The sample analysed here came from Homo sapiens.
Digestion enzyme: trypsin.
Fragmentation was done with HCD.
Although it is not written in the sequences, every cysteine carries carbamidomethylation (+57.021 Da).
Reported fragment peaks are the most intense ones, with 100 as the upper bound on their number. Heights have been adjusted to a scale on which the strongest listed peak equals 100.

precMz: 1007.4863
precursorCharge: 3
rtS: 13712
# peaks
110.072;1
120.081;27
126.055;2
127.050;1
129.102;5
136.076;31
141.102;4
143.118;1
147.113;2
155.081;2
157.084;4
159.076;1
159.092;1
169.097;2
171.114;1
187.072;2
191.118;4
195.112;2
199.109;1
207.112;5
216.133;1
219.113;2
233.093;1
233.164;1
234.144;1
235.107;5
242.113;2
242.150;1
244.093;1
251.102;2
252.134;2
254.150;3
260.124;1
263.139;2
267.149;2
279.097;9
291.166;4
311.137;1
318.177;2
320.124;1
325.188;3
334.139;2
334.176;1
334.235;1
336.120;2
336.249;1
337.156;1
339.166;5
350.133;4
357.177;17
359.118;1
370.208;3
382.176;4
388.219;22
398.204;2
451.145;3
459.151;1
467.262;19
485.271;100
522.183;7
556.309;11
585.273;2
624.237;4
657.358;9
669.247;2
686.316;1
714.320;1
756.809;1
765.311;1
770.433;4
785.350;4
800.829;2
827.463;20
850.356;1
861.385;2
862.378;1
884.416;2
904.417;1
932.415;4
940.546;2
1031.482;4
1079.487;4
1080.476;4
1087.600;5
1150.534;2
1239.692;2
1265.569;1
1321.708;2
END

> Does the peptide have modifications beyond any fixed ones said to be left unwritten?
The answer is no.

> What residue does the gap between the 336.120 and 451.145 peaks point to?
A gap of 115.025 fits aspartate (D), residue mass 115.027.

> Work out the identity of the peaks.
- 147.11: y1
- 234.14: y2
- 291.17: y3
- 388.22: y4
- 485.27: y5
- 556.31: y6
- 657.36: y7
- 770.43: y8
- 827.46: y9
- 940.55: y10
- 1087.60: y11
- 1321.71: y13
- 336.12: b3
- 451.15: b4
- 522.18: b5
- 669.25: b6
- 765.31: b13(2+)
- 800.83: b14(2+)
- 129.10: y1-H2O
- 216.13: y2-H2O
- 370.21: y4-H2O
- 467.26: y5-H2O
- 756.81: b13-NH3(2+)
- 141.10: int AP-CO
- 143.12: int AV-CO
- 155.08: int PG
- 159.08: int DA-CO
- 169.10: int AP
- 171.11: int AV
- 187.07: int DA
- 191.12: int AF-CO
- 195.11: int PP
- 207.11: int YA-CO
- 219.11: int AF
- 235.11: int YA
- 242.11: int PGS
- 244.09: int EN
- 251.10: int DY-CO
- 252.13: int PPG
- 263.14: int VY
- 279.10: int DY
- 334.14: int DAF
- 334.18: int AVY
- 339.17: int PPGS
- 350.13: int YDA
- 382.18: int YAF
- 120.08: immonium F
- 136.08: immonium Y

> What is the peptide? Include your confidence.
- GDYDAFFEARENNAVYAFLGLTAPPGSK	0.99

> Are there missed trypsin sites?
1 found, after R10.

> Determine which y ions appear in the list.
y1, y2, y3, y4, y5, y6, y7, y8, y9, y10, y11 and y13.

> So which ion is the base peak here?
The signal at m/z 485.271 is annotated y5: the last 5 residues (PPGSK), charge 1+.